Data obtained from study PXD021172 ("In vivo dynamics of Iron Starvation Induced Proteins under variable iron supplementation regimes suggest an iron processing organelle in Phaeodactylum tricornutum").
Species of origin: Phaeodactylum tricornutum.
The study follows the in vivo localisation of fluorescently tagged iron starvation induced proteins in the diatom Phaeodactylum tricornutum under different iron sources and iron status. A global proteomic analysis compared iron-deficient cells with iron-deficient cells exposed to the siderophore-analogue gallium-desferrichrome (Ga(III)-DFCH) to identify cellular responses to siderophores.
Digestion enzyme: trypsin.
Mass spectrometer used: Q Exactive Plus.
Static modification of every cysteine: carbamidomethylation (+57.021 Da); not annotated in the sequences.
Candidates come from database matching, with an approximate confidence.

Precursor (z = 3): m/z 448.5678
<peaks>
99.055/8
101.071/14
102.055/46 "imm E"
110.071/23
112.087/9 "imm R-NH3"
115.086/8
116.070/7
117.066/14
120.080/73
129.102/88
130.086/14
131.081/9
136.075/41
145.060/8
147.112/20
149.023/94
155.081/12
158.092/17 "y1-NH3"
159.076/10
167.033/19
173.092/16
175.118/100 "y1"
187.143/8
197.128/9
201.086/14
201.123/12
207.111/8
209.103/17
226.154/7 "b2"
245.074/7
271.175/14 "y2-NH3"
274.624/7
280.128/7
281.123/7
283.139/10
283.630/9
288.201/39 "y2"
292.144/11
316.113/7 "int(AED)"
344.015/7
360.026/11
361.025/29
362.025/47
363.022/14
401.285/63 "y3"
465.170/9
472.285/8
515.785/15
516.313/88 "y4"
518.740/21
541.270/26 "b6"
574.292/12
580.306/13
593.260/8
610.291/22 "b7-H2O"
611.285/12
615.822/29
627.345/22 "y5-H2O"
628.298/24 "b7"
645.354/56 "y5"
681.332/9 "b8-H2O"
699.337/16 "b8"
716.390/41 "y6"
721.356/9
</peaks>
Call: KPGSNGSAEDLLR
ID confidence: confident, 99%
Formula: C55H94N18O21
Theoretical neutral mass: 1342.6841 Da
Error: -1.9 ppm
Intensity explained: 42%
Protein's organism: Phaeodactylum tricornutum
Precursor neutral mass: 1342.682 Da